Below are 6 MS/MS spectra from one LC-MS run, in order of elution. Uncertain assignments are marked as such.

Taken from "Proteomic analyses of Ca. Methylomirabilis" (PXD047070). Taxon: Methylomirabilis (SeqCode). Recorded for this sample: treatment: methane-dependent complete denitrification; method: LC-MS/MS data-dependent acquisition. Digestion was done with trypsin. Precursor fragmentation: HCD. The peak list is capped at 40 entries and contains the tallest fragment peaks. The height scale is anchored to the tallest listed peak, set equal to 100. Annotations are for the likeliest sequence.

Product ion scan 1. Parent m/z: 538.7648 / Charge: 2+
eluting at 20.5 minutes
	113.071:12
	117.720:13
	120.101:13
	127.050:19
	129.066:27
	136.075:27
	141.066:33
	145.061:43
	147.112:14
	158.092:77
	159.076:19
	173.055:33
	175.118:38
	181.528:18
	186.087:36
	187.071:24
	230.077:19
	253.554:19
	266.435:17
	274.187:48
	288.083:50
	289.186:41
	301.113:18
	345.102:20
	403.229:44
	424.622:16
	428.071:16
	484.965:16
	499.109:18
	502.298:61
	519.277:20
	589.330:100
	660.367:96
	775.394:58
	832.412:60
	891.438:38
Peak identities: y1 (175.118), y2 (274.187), y3 (403.229), y4 (502.298), y5 (589.330), y6 (660.367), y7 (775.394), y8 (832.412), b2 (129.066), y1-NH3 (158.092), internal AS-H2O (141.066), internal GD-CO (145.061), internal AS (159.076), internal GD (173.055), internal DA (187.071)
Putative peptide: AGNGDASVEVR picked at isotope +2 (very strong, 99%)
Theoretical neutral mass: 1073.5102 Da; Backbone bonds with an ion: 9 of 10

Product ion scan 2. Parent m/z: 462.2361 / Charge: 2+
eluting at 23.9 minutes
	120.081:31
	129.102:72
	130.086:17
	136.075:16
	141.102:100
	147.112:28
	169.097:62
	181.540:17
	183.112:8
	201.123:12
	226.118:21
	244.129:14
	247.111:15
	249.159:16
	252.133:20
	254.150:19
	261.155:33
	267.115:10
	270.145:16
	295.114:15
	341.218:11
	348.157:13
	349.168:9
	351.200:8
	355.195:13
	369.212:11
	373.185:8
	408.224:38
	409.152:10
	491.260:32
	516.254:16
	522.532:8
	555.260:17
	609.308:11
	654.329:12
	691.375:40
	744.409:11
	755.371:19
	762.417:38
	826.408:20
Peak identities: y1 (147.112), y2 (261.155), y3 (408.224), y4 (555.260), y5 (654.329), y6 (755.371), y7 (826.408), b2 (169.097), b3 (270.145), b4 (369.212), b5 (516.254), y1-H2O (129.102), y1-NH3 (130.086), y2-NH3 (244.129), y4-CH4SO (491.260), y6-CH4SO (691.375), y7-CH4SO (762.417), b3-H2O (252.133), b4-H2O (351.200), a2 (141.102), a4 (341.218), internal TV-H2O (183.112), internal TV (201.123), internal VM(+15.99) (247.111), internal TVM(+15.99) (348.157), internal M(+15.99)FN (409.152), immonium F (120.081)
Putative peptide: PATVM(+15.99)FNK (very strong, 99%)
Theoretical neutral mass: 922.4582 Da; Backbone bonds with an ion: 7 of 7

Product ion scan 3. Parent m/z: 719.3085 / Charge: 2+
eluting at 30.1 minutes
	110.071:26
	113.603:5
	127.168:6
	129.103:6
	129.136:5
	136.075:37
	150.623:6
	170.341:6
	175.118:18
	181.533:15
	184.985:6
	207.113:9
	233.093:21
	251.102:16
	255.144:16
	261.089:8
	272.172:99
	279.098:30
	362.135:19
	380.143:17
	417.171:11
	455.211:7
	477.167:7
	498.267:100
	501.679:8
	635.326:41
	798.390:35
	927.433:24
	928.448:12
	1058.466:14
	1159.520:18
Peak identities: y1 (175.118), y2 (272.172), y4 (498.267), y5 (635.326), y6 (798.390), y7 (927.433), y8 (1058.466), y9 (1159.520), b2 (279.098), b3 (380.143), y2-NH3 (255.144), y7-H2O²⁺ (455.211), b2-H2O (261.089), b3-H2O (362.135), a2 (251.102), internal DTME (477.167), immonium H (110.071), immonium Y (136.075)
Putative peptide: YDTMEYHPEPR (very strong, 99%)
Theoretical neutral mass: 1436.6031 Da; Backbone bonds with an ion: 8 of 10

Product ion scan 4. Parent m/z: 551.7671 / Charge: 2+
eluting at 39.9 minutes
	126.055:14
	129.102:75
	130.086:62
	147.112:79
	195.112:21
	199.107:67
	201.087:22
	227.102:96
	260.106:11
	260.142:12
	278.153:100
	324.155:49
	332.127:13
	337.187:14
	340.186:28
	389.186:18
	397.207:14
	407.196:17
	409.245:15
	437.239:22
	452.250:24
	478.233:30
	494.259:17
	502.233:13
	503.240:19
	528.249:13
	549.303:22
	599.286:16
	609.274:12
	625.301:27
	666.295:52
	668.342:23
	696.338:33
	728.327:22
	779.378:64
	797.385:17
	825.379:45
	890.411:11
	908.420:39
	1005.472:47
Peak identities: y1 (147.112), y2 (278.153), y3 (407.196), y4 (478.233), y5 (609.274), y6 (666.295), y7 (779.378), y8 (908.420), y9 (1005.472), y9²⁺ (503.240), b2 (195.112), b3 (324.155), b4 (437.239), b5 (494.259), b6 (625.301), b7 (696.338), b8 (825.379), y1-H2O (129.102), y1-NH3 (130.086), y2-H2O (260.142), y3-H2O (389.186), y8-H2O (890.411), a4 (409.245), a7 (668.342), a8 (797.385), internal PE-CO (199.107), internal AE (201.087), internal PE (227.102), internal GMA (260.106), internal MAE (332.127), internal PEL (340.186), internal PELG (397.207), internal PELGM (528.249), internal PELGMA (599.286)
Putative peptide: PPELGMAEMK (very strong, 99%)
Theoretical neutral mass: 1101.5199 Da; Backbone bonds with an ion: 9 of 9

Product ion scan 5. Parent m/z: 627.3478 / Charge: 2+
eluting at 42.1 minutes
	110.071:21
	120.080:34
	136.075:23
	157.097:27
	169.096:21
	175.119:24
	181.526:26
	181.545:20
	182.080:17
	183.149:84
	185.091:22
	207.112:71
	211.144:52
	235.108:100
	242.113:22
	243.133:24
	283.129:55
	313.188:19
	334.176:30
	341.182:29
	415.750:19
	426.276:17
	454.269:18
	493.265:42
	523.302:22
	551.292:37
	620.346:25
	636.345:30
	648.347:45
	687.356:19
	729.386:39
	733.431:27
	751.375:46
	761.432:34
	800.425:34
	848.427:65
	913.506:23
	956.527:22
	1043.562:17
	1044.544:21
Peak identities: y1 (182.080), y2 (283.129), y4 (493.265), y6 (687.356), y7 (800.425), y9 (956.527), y10 (1043.562), b2 (211.144), b5 (454.269), b8 (761.432), a2 (183.149), internal PSG (242.113), internal PSGV (341.182), immonium H (110.071), immonium Y (136.075)
Putative peptide: LPSGVIGHPITY (very strong, 99%)
Theoretical neutral mass: 1252.6816 Da; Backbone bonds with an ion: 7 of 11

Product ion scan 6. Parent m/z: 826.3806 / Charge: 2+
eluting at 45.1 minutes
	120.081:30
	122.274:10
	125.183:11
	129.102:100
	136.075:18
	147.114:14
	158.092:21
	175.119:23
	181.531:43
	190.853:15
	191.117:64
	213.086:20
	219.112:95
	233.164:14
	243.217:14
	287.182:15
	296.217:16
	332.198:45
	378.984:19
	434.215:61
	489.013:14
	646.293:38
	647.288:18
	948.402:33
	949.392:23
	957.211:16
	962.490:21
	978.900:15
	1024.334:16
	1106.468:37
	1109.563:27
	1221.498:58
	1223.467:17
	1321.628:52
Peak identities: y1 (175.119), y9 (948.402), y11 (1106.468), y12 (1221.498), b2 (219.112), b3 (332.198), y1-NH3 (158.092), a2 (191.117), immonium F (120.081)
Putative peptide: AFIVN(+0.98)GTGGGM(+15.99)PDWGR (weak, 50%); or anything else (weak, 50%)